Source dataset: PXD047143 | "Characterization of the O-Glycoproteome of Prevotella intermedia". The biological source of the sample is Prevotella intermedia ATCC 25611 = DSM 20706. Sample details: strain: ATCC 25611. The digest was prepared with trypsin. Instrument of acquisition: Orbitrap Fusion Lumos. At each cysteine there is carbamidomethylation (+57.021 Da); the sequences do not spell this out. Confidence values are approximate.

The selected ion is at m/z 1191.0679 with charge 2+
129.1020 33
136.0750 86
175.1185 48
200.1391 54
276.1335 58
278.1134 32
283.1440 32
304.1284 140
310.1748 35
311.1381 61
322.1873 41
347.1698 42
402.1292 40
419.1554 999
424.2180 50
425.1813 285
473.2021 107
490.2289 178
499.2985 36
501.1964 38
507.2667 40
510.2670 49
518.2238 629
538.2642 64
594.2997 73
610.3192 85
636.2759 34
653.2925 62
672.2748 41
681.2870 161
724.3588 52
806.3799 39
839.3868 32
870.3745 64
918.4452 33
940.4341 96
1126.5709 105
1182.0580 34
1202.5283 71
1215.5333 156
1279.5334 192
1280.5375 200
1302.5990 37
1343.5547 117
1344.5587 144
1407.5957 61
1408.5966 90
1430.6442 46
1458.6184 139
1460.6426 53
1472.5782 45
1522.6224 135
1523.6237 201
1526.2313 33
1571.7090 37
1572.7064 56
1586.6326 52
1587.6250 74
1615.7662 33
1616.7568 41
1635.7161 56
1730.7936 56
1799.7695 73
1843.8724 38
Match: FYNIIDGKEVFDTN[Deamidated]NSVNYK
ID confidence: 95%
Modifications: deamidation on N14; Formula: C108H157N25O36; Error: -0.4 ppm; Share of listed intensity explained: 20%; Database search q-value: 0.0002; Measured neutral mass: 2380.121 Da; Order not fixed by the main ion series: F1-Y2, G7-K8, E9-V10, F11-D12, S16-V17, Y19-K20
Peak assignments:
  129.1020 y1-18
  136.0750 immonium Y
  283.1440 a2
  310.1748 y2
  311.1381 b2
  424.2180 y3
  425.1813 b3
  510.2670 a4
  538.2642 b4
  610.3192 y5
  724.3588 y6
  839.3868 y7
  940.4341 y8
  1182.0580 parent-18(2+)
  1202.5283 y10
  1430.6442 y12
  1615.7662 y14
  1616.7568 y14 iso1
  1730.7936 y15
  1843.8724 y16